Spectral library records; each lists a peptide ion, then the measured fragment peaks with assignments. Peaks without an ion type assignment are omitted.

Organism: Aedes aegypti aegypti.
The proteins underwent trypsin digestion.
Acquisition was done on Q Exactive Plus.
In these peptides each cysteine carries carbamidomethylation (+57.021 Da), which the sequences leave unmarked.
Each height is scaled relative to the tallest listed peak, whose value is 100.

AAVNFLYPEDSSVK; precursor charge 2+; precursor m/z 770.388
(115.0867, 9) "a2"
(120.0809, 10) "imm(F)"
(129.1025, 5) "y1-H2O"
(136.0755, 8) "imm(Y)"
(143.0814, 17) "b2"
(147.1127, 5) "y1"
(171.1124, 3) "internal AV"
(214.1182, 15) "internal VN"
(227.1022, 3) "internal PE"
(234.1235, 9) "internal NF-CO"
(242.1495, 11) "b3"
(262.1182, 11) "internal NF"
(285.1579, 5) "internal AVN"
(333.2140, 4) "y3"
(339.1655, 3) "b4-NH3"
(342.1293, 7) "internal PED"
(356.1925, 7) "b4"
(361.1868, 8) "internal VNF"
(375.2022, 13) "internal NFL"
(420.2444, 17) "y4"
(429.1644, 4) "internal PEDS"
(486.2350, 5) "b5-NH3"
(503.2595, 9) "b5"
(516.1921, 4) "internal PEDSS"
(535.2716, 10) "y5"
(599.3204, 4) "b6-NH3"
(615.2612, 3) "internal PEDSSV"
(664.3156, 4) "y6"
(743.3602, 6) "y7-H2O"
(761.3663, 100) "y7"
(906.4188, 5) "y8-H2O"
(924.4286, 68) "y8"
(1037.5131, 38) "y9"
(1184.5852, 14) "y10"
(1281.5928, 3) "y11-NH3"
(1298.6320, 8) "y11"
Confidence in the match: 99%

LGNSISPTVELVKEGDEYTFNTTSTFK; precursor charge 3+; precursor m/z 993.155
(120.0810, 55) "imm(F)"
(129.1023, 58) "y1-H2O"
(136.0757, 54) "imm(Y)"
(147.1128, 21) "y1"
(171.1127, 28) "b2"
(173.1285, 14) "internal SI-CO"
(201.1234, 21) "internal SI"
(202.0818, 24) "internal NS"
(241.0947, 16) "internal GNS-H2O"
(259.1045, 17) "internal GNS"
(285.1557, 39) "b3"
(344.1927, 15) "a4"
(354.1773, 66) "b4-H2O"
(372.1879, 53) "b4"
(395.2303, 16) "y3"
(427.2189, 24) "internal PTVE"
(467.2617, 22) "b5-H2O"
(468.2487, 13) "b5-NH3"
(482.2611, 23) "y4"
(540.3051, 20) "internal PTVEL"
(583.3099, 17) "y5"
(639.3710, 16) "internal PTVELV"
(684.3544, 22) "y6"
(798.4026, 23) "y7"
(884.4014, 18) "y15²⁺"
(945.4680, 24) "y8"
(1046.5133, 33) "y9"
(1203.5936, 66) "y21²⁺"
(1209.5802, 18) "y10"
(1238.6022, 24) "y22-NH3²⁺"
(1247.1133, 100) "y22²⁺"
(1303.6444, 20) "y23²⁺"
(1338.6240, 24) "y11"
(1510.6705, 37) "y13"
(1639.7201, 38) "y14"
(1767.8104, 40) "y15"
Confidence in the match: 99%

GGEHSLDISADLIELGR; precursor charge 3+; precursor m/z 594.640
(110.0714, 25) "imm(H)"
(131.0817, 4) "internal SA-CO"
(143.1176, 10) "internal LG-CO"
(158.0923, 9) "y1-NH3"
(159.0764, 14) "internal SA"
(171.1127, 10) "internal LG"
(173.1283, 12) "internal SL-CO"
(175.1189, 34) "y1"
(201.1230, 21) "internal SL"
(215.1132, 5) "y2-NH3"
(215.1391, 11) "internal IE-CO"
(229.1180, 4) "internal LD"
(232.1409, 14) "y2"
(243.1334, 10) "internal IE"
(274.1021, 16) "internal SAD"
(328.1968, 4) "y3-NH3"
(345.2237, 35) "y3"
(381.1497, 8) "b4"
(456.2577, 8) "y4-H2O"
(468.1822, 8) "b5"
(474.2663, 100) "y4"
(563.2554, 4) "b6-H2O"
(581.2703, 10) "b6"
(587.3513, 84) "y5"
(678.2826, 9) "b7-H2O"
(696.2938, 37) "b7"
(700.4357, 28) "y6"
(781.3849, 9) "a8"
(791.3693, 5) "b8-H2O"
(809.3801, 27) "b8"
(815.4618, 36) "y7"
(886.5001, 15) "y8"
(896.4064, 10) "b9"
(973.5313, 11) "y9"
(1082.4751, 36) "b11"
(1195.5616, 5) "b12"
Confidence in the match: 99%

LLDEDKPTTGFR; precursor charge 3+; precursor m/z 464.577
(102.0554, 6) "imm(E)"
(120.0808, 26) "imm(F)"
(175.1187, 18) "y1"
(199.1802, 41) "a2"
(379.2091, 7) "y3"
(403.7290, 10) "y7²⁺"
(480.2564, 6) "y4"
(516.7599, 10) "y9-H2O²⁺"
(581.3049, 8) "y5"
(583.2776, 21) "y10²⁺"
(639.8171, 8) "y11²⁺"
(660.3488, 6) "y6-H2O"
(678.3558, 100) "y6"
(806.4519, 8) "y7"
(921.4773, 5) "y8"
Confidence in the match: 99%